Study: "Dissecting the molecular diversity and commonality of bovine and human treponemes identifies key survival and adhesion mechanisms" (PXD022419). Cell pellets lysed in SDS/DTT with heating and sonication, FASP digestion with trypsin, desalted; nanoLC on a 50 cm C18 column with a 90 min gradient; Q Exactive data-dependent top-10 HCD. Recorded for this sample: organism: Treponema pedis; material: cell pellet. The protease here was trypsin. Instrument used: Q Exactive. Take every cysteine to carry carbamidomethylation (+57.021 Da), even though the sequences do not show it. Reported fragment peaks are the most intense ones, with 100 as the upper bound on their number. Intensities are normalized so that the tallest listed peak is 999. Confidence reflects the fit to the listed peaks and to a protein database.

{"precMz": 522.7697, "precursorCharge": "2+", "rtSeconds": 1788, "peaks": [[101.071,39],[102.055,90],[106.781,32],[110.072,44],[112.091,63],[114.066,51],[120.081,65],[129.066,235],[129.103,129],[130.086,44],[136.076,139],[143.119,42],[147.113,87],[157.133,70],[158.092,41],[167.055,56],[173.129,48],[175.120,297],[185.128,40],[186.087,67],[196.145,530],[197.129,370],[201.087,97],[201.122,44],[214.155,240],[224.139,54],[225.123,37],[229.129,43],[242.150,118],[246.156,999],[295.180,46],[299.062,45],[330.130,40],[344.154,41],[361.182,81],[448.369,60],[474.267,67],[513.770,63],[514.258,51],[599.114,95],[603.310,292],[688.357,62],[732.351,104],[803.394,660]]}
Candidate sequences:
* QIAEELDAR (confidence 99%)
Backbone bonds with an ion: 7 of 8; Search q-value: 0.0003
Assignments:
y1: 175.120
y2: 246.156
y3: 361.182
y4: 474.267
y5: 603.310
y6: 732.351
y7: 803.394
b2: 242.150
y1-NH3: 158.092
y2-NH3: 229.129
y3-NH3: 344.154
b2-H2O: 224.139
b2-NH3: 225.123
b3-H2O: 295.180
a1: 101.071
a2: 214.155
precursor-H2O^2: 513.770
precursor-NH3^2: 514.258
int(IA-CO): 157.133
int(IA): 185.128
int(AE): 201.087
int(AEE): 330.130
imm. E: 102.055